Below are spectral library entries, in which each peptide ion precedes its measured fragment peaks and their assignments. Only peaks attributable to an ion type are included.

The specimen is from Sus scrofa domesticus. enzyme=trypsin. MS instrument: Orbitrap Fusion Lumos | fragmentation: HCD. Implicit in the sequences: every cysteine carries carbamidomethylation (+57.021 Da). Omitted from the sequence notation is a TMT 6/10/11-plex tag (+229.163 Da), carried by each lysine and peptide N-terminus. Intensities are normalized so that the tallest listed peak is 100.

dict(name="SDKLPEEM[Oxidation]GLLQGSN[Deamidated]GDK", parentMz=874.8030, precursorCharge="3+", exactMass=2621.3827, data=[(230.170,100,"cleaved tag"),(376.275,57,"y1+"),(395.247,12,"b3++"),(432.229,31,"b2+"),(451.789,18,"b4++"),(491.302,9,"y2+"),(548.324,75,"y3+"),(564.836,21,"b6++"),(629.358,26,"b7++"),(663.350,22,"y4+"),(731.386,13,"b9++"),(750.382,12,"y5+"),(761.492,8,"a3+"),(789.487,17,"b3+"),(807.403,26,"y6+"),(902.570,22,"b4+"),(918.436,10,"y7-NH3+"),(935.461,8,"y7+"),(1128.665,7,"b6+")])
Certainty: 0.99